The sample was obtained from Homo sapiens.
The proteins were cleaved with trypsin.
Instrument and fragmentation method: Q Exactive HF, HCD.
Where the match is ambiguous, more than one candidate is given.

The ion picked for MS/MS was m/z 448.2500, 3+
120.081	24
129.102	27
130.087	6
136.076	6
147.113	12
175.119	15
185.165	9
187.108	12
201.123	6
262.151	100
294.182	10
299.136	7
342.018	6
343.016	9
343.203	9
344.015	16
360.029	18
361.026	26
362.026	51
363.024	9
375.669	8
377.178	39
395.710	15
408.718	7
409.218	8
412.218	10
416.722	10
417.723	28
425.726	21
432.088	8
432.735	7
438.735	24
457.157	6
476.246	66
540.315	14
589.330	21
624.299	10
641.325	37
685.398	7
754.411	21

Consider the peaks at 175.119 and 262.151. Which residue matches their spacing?
Observed difference: 87.032. Matching residue: serine (S). Residue mass: 87.032.

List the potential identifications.
DVKPSNILVN[+0.9840]SR
Estimated confidence: 99%
Close rivals: -

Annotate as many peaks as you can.
262.151 is y2; 476.246 is y4; 377.178 is y3; 641.325 is b6; 589.330 is y5; 754.411 is b7; 175.119 is y1; 187.108 is a2; 624.299 is b6-NH3; 412.218 is internal-PSNI; 299.136 is internal-PSN

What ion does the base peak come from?
For m/z 262.151, the assignment is y2: the last 2 residues (SR), charge 1+.

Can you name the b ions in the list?
b6 and b7.

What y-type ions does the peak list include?
y1, y2, y3, y4 and y5.

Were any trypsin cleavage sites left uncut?
None were missed.